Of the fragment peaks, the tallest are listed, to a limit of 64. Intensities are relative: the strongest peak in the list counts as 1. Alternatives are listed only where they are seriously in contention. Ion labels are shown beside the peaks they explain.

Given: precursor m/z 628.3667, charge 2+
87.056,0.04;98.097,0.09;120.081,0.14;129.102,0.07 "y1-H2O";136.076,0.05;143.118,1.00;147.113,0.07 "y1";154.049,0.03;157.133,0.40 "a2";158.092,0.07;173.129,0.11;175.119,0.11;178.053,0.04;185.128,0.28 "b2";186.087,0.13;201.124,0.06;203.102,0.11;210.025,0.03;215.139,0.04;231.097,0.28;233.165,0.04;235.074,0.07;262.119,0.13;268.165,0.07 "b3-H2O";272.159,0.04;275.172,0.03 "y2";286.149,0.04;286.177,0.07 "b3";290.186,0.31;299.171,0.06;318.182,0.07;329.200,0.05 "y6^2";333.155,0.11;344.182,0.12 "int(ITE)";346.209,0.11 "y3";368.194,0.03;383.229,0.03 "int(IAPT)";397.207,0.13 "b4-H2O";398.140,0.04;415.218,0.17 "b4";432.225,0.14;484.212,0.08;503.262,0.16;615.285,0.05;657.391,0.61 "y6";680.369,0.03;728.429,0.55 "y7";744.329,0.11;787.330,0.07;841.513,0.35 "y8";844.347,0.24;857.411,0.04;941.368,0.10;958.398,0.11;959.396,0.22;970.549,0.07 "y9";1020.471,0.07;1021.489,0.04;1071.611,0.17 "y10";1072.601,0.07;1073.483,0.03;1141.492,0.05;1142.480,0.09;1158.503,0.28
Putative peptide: AITEIAPTIAQK, 0.99
Modifications: none
Formula: C56H98N14O18
Mass error: +0.4 ppm
Share of listed intensity explained: 39%
Observed mass: 1254.719 Da

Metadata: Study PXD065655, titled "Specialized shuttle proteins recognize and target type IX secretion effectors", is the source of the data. The sample was prepared from Flavobacterium johnsoniae. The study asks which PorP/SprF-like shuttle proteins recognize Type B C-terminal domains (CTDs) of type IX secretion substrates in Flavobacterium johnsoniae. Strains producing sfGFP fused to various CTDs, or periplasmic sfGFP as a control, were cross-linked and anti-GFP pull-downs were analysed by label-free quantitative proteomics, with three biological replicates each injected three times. Sample conditions: strain: CJ1827 (streptomycin-resistant derivative of ATCC 17061); material: cell lysate; medium: Casitone Yeast Extract (CYE); extract: anti-GFP co-immunoprecipitation after DSSO cross-linking. Protease used: trypsin. Spectra from Q Exactive Plus. Charge deconvolution was applied to those fragments whose charge was readable.